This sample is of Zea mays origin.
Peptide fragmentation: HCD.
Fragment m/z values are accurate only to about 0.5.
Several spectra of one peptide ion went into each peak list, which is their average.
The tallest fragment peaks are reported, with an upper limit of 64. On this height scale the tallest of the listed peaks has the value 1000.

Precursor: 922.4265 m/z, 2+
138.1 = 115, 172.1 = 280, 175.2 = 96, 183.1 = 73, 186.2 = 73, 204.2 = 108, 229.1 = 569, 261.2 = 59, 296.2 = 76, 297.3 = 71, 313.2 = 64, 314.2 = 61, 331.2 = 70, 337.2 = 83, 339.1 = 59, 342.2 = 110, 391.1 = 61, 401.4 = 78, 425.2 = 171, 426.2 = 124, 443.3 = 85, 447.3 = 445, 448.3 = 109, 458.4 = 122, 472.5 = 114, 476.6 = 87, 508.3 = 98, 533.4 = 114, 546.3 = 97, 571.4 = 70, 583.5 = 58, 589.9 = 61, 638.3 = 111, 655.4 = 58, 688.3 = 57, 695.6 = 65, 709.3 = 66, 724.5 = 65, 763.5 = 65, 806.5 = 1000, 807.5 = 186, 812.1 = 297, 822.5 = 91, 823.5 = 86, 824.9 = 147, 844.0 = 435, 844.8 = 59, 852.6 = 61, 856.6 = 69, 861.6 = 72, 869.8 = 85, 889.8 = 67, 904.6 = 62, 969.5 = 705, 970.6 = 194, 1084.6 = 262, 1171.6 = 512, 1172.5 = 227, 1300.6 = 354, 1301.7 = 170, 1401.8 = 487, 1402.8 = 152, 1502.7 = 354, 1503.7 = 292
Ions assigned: 175.2 is y(1)+ +R; 447.3 is y(4)+ +GSQ; 546.3 is y(5)+ +V; 709.3 is y(6)+ +Y; 806.5 is y(7)+ +P; 969.5 is y(8)+ +Y; 1084.6 is y(9)+ +D; 1171.6 is y(10)+ +S; 1300.6 is y(11)+ +E; 1401.8 is y(12)+ +T; 1502.7 is y(13)+ +T; 172.1 is b(2)+ +NG; 229.1 is b(3)+ +G; 342.2 is b(4)+ +L; 443.3 is b(5)+ +T; 856.6 is y(16)-H2O++; 425.2 is b(5)-H2O+; 655.4 is b(7)-H2O+; 448.3 is y(4)+ isotope; 807.5 is y(7)+ isotope; 970.6 is y(8)+ isotope; 1172.5 is y(10)+ isotope; 1301.7 is y(11)+ isotope; 1402.8 is y(12)+ isotope; 1503.7 is y(13)+ isotope
Candidates: {"NGGLTTESDYPYVGSQR": "99%"}
Molecular formula: C78H118N22O30
Calculated mass: 1842.8384 Da
Bond coverage: 13 of 16
Order not fixed by the main ion series: N1-G2, G14-Q16